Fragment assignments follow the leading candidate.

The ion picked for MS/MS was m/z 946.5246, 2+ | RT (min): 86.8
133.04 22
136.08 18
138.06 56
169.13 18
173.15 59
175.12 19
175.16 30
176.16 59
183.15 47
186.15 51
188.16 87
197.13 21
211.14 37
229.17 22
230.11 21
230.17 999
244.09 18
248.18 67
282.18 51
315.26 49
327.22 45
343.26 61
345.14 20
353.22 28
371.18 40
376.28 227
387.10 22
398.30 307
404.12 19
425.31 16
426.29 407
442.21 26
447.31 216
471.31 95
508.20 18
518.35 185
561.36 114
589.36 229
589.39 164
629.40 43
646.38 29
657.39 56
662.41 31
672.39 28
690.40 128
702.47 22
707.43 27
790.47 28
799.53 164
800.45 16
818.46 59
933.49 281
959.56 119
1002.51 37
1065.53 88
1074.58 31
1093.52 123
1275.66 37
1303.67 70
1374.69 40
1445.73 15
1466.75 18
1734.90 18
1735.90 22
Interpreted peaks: 376.28 [y1 +K(tmt)] | 447.31 [y2 +A] | 518.35 [y3 +A] | 589.39 [y4 +A] | 702.47 [y5 +L] | 799.53 [y6 +P] | 959.56 [y7 +C(cam)] | 1074.58 [y8 +D] | 1466.75 [y11 +YTQ] | 327.22 [b1 +(tmt)-P] | 426.29 [b2 +V] | 589.36 [b3 +Y] | 690.40 [b4 +T] | 818.46 [b5 +Q] | 933.49 [b6 +D] | 1093.52 [b7 +C(cam)] | 1303.67 [b9 +PL] | 1374.69 [b10 +A] | 1445.73 [b11 +A] | 672.39 [b4-H2O] | 800.45 [b5-H2O] | 398.30 [a2] | 561.36 [a3] | 662.41 [a4] | 790.47 [a5] | 1065.53 [a7] | 1275.66 [a9] | 183.15 [internal-PL-CO] | 211.14 [internal-PL] | 230.11 [internal-TQ] | 244.09 [internal-QD] | 282.18 [internal-PLA] | 345.14 [internal-TQD] | 353.22 [internal-PLAA] | 371.18 [internal-C(cam)PL] | 404.12 [internal-QDC(cam)] | 442.21 [internal-C(cam)PLA] | 508.20 [internal-YTQD] | 133.04 [immonium C(cam)] | 136.08 [immonium Y] | 230.17 [tag ion]
Peptide candidates:
- (tmt)-PVYTQDC(cam)PLAAAK(tmt): 99%
Calculated monoisotopic mass: 1891.0279 Da; Precursor mass error: +3.6 ppm; Explained intensity: 83%; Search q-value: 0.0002; Organism: Mus musculus; Order not shown by the fragments: none

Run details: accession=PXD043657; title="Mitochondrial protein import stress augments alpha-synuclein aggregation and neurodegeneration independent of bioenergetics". Source species: Mus musculus. Sample details: material: spinal cord, Triton X-100 insoluble fraction; extract: 0.5% Triton X-100 insoluble fraction. The digest was prepared with trypsin. Recorded on Orbitrap Fusion Lumos.